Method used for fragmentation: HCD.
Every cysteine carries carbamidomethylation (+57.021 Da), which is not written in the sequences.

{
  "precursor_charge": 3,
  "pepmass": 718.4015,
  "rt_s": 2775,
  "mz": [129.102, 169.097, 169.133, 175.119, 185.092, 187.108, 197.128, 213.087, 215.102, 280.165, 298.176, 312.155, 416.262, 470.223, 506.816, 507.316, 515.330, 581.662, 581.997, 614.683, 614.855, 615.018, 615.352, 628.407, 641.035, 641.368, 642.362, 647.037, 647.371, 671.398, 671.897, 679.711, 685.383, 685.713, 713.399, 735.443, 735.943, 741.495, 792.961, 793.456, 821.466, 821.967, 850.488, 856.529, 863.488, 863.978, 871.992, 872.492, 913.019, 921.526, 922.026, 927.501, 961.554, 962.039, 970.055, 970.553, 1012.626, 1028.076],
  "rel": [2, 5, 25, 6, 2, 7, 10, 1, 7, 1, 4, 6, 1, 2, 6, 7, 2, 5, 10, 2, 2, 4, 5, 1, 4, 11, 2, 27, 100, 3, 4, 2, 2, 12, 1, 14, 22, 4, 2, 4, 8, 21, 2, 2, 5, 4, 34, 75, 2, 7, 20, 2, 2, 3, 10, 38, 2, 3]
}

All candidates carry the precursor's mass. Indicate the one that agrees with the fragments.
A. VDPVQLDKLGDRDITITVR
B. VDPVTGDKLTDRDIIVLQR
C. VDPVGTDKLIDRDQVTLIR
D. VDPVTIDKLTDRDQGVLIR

B. b and y ions matched: 6 for A, 17 for B, 10 for C and 7 for D.

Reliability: confident
Marked peaks:
871.99 → y15^2+
647.04 → y17^3+
735.94 → y12^2+ isotope
735.44 → y12^2+
970.06 → y17^2+
821.47 → y14^2+
921.53 → y16^2+
187.11 → a2
215.10 → b2
507.32 → y8^2+ isotope
506.82 → y8^2+
312.16 → b3
175.12 → y1
615.35 → y16^3+ 2nd isotope
671.90 → y11^2+ isotope
741.50 → y6
615.02 → y16^3+ isotope
298.18 → int(PVT)
671.40 → y11^2+
685.38 → y18^3+
470.22 → int(PVTGD)
515.33 → y4
614.68 → y16^3+
1012.63 → y8
913.02 → y16-17^2+
792.96 → y13^2+
856.53 → y7
614.86 → y10^2+
416.26 → y3
280.17 → int(PVT-18)